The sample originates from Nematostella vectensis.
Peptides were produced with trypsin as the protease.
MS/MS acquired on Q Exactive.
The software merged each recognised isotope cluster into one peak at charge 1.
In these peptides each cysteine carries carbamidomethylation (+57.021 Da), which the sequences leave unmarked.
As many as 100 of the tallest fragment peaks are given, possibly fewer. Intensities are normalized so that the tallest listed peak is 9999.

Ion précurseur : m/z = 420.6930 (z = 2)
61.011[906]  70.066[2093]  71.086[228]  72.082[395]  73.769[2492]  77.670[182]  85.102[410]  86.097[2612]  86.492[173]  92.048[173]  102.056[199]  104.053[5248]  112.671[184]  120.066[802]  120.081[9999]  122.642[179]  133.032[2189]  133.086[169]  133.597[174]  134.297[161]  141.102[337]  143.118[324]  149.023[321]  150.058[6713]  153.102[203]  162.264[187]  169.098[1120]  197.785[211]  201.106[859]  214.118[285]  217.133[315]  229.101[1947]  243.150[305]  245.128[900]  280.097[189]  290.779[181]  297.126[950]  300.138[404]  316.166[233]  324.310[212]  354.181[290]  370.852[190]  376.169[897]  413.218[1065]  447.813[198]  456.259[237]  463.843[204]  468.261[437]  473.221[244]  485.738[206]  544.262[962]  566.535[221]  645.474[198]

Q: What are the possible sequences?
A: APFPMFM
Confidence: highly likely

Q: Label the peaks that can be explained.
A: 70.066 is imm(P), 104.053 is imm(M), 120.081 is imm(F), 141.102 is a2, 150.058 is y1, 169.098 is b2, 201.106 is int(PM-CO), 217.133 is int(PF-CO), 229.101 is int(PM), 245.128 is int(PF), 297.126 is y2, 316.166 is b3, 376.169 is int(FPM), 413.218 is b4, 473.221 is int(PFPM), 544.262 is b5